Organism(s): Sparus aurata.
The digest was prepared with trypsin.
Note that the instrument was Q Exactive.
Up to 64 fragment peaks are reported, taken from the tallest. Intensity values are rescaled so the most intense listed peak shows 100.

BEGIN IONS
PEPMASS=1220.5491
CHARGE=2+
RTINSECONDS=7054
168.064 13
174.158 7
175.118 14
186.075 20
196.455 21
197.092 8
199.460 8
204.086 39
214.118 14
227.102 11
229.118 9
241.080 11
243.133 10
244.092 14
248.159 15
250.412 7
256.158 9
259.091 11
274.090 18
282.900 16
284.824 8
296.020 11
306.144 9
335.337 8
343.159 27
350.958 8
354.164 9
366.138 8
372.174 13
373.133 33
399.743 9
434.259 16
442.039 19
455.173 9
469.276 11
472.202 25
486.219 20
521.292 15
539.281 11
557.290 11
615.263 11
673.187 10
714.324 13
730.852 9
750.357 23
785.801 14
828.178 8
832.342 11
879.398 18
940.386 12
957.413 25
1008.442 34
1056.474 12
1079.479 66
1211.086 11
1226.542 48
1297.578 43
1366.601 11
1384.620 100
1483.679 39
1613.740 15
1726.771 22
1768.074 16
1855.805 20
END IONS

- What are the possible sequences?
  VNEELENEVSAFAEENDSSVTK (99%)

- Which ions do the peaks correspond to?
  197.092 b(2)-NH3+, 214.118 b(2)+, 229.118 int(EV), 241.080 int(EE-H2O), 243.133 int(EL), 244.092 int(NE), 248.159 y(2)+, 259.091 int(EE), 306.144 int(SAF), 343.159 b(3)+, 354.164 int(EEL-H2O), 372.174 int(EEL), 373.133 int(NEE), 434.259 y(4)+, 455.173 b(4)-NH3+, 472.202 b(4)+, 486.219 int(NEEL), 521.292 y(5)+, 714.324 b(6)+, 750.357 y(7)+, 879.398 y(8)+, 940.386 b(8)-NH3+, 957.413 b(8)+, 1008.442 y(9)+, 1056.474 b(9)+, 1079.479 y(10)+, 1226.542 y(11)+, 1297.578 y(12)+, 1366.601 y(13)-H2O+, 1384.620 y(13)+, 1483.679 y(14)+, 1726.771 y(16)+, 1855.805 y(17)+

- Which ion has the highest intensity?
  m/z 1384.620 is due to y(13)+, that is, the last 13 residues (SAFAEENDSSVTK), charge 1+.

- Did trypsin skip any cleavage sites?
  No.

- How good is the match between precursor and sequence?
  Using the theoretical m/z of 1220.5535, one obtains an error of -3.6 ppm.

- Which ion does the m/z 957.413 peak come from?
  The peak at m/z 957.413 is the ion b(8)+, which here means the first 8 residues (VNEELENE), charge 1+.